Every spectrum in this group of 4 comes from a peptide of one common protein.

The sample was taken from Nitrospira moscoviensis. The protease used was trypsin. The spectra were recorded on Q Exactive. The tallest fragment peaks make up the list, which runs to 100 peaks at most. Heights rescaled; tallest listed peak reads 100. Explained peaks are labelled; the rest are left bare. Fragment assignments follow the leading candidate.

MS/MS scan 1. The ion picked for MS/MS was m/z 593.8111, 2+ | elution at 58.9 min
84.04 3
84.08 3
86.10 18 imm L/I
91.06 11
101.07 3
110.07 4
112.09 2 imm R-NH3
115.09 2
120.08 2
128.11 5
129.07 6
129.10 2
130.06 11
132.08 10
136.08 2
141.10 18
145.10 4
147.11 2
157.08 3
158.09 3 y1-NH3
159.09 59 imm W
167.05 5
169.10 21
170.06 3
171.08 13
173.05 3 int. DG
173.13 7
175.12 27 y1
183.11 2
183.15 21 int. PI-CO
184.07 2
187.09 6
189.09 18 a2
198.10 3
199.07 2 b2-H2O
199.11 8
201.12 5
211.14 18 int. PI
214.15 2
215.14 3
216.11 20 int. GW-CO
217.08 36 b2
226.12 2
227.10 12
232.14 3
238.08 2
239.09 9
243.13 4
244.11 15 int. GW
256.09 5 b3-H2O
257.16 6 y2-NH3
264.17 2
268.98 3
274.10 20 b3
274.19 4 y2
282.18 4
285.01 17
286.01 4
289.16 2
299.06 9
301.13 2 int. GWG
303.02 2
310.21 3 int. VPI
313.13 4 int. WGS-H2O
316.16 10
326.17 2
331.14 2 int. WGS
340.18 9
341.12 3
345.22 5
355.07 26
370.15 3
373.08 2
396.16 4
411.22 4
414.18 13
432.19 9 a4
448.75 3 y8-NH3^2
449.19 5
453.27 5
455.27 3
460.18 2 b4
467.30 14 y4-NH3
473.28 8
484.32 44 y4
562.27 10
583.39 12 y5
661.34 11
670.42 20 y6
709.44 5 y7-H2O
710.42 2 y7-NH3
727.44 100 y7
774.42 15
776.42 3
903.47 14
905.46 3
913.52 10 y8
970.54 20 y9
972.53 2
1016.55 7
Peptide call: TDGWGSVPIVR, 99%

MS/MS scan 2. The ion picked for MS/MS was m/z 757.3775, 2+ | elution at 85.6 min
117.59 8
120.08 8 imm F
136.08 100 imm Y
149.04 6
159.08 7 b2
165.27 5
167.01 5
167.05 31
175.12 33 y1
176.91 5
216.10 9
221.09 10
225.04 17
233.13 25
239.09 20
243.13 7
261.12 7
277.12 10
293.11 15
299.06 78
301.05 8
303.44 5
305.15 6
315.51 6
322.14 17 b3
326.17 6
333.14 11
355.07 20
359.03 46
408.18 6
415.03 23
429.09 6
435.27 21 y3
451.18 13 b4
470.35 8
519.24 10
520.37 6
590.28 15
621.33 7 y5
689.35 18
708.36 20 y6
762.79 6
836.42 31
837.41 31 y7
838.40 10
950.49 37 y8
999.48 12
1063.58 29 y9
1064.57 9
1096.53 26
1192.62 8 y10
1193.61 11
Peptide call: TGYELIESADFLR, 99%

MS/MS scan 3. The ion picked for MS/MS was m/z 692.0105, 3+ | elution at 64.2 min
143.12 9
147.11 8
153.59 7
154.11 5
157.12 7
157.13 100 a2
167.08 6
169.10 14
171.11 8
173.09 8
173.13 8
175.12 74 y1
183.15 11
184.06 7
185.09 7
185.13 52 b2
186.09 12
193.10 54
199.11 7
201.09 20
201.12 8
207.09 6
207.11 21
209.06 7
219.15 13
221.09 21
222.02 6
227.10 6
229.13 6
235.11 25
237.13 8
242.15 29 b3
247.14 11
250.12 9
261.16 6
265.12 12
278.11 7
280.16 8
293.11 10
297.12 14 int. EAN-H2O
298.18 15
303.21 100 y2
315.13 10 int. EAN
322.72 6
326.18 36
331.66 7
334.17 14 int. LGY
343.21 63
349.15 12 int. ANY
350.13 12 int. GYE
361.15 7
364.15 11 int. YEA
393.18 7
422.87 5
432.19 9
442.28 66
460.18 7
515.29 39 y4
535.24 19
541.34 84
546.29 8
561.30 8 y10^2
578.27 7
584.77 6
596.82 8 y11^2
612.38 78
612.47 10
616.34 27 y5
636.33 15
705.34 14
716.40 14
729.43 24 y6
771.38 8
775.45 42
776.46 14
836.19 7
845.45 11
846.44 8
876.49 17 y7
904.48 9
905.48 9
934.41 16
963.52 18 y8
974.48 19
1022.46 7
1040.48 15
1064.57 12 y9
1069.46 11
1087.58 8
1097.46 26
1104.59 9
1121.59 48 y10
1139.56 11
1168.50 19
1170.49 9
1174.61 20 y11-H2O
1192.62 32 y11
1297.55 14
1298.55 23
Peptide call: ALGYEANYAGTSFLTPDKR, 99%
Probable second peptide in the scan: FTGYHVDGGYAEYAVVPAR/3 at m/z 691.33, with y3 343.21, y4 442.28, y5 541.34, y6 612.38, b6 705.34, y7 775.45, y8 904.48, b10 1097.46, b11 1168.50, b12 1297.55

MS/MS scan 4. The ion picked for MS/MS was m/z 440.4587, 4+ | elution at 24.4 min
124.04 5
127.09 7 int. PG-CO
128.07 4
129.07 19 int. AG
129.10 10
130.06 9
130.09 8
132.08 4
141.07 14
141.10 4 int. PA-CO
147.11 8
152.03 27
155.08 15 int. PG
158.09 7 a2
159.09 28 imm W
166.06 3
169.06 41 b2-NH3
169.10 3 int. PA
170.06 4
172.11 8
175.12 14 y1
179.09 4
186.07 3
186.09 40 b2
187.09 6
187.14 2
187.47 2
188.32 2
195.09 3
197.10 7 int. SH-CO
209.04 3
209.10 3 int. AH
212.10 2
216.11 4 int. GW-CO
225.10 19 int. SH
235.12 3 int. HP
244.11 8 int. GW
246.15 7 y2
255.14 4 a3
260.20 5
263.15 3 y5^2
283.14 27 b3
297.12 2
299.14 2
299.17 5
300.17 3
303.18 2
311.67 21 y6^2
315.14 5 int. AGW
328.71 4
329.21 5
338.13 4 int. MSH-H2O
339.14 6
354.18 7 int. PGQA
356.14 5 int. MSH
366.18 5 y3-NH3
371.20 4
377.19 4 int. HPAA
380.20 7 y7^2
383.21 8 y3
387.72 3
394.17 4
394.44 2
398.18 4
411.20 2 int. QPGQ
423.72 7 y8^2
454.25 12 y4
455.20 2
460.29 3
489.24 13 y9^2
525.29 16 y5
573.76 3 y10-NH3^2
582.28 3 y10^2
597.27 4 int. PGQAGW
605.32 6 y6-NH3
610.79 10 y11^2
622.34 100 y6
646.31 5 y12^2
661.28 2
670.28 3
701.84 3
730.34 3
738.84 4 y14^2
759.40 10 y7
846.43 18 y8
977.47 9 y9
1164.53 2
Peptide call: GQPGQAGWMSHPAAHAR, 99%

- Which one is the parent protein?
  TldD/PmbA family protein (NITMOv2_4831, A0A0K2GK14).

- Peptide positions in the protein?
  TGYELIESADFLR (202-214), ALGYEANYAGTSFLTPDKR (263-281), TDGWGSVPIVR (350-360), GQPGQAGWMSHPAAHAR (456-472).

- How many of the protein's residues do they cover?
  Out of 484 residues, 60; that is 12%.